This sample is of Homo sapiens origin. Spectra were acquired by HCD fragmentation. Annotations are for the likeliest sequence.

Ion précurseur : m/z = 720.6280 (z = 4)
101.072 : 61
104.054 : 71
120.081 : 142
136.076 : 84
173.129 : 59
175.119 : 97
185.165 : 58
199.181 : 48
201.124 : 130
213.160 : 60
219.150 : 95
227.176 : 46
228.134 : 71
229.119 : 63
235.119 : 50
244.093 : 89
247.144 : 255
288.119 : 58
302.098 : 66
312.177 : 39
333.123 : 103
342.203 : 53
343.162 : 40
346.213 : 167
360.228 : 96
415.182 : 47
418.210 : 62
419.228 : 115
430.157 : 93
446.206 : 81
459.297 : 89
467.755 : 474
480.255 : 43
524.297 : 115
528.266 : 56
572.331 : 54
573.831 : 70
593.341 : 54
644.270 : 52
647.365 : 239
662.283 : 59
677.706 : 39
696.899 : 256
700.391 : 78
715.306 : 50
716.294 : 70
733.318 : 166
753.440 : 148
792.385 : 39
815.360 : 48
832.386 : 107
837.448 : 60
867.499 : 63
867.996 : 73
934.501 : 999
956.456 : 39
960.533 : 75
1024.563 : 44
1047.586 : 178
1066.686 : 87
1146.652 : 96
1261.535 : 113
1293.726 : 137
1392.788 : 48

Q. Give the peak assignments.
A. {"y1": 175.119, "y2": 312.177, "y4": 572.331, "y5": 700.391, "y6": 837.448, "y6²⁺": 419.228, "y7": 934.501, "y7²⁺": 467.755, "y8": 1047.586, "y8²⁺": 524.297, "y9": 1146.652, "y9²⁺": 573.831, "y10": 1293.726, "y10²⁺": 647.365, "y11": 1392.788, "y11²⁺": 696.899, "y12²⁺": 753.440, "y14²⁺": 867.499, "y16²⁺": 960.533, "y17²⁺": 1024.563, "b3": 333.123, "b4": 446.206, "b6": 662.283, "b7": 733.318, "b8": 832.386, "b12": 1261.535, "b6-H2O": 644.270, "b7-H2O": 715.306, "b7-NH3": 716.294, "b8-NH3": 815.360, "a4": 418.210, "internal LS-CO": 173.129, "internal LV-CO": 185.165, "internal LL-CO": 199.181, "internal LS": 201.124, "internal LV": 213.160, "internal VF-CO": 219.150, "internal LL": 227.176, "internal NL": 228.134, "internal DL": 229.119, "internal PH": 235.119, "internal QD": 244.093, "internal VF": 247.144, "internal SEA": 288.119, "internal DAD": 302.098, "internal DLL": 342.203, "internal VQD": 343.162, "internal VFV": 346.213, "internal LVF": 360.228, "internal DADL": 415.182, "internal QDAD": 430.157, "internal LVFV": 459.297, "immonium Q": 101.072, "immonium M": 104.054, "immonium F": 120.081, "y14²⁺ iso1": 867.996}

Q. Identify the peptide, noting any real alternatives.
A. MSNLSEAVQDADLLVFVIPHQFIHR 0.99

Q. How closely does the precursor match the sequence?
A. That is an error of +1.0 ppm, since the calculated m/z is 720.6273.

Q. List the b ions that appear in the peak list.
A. b3, b4, b6, b7, b8 and b12.

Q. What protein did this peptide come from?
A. Glycerol-3-phosphate dehydrogenase 1-like protein (GPD1L, Q8N335), residues 78 to 102.

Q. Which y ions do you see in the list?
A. y1, y2, y4, y5, y6, y7, y8, y9, y10, y11, y12, y14, y16 and y17.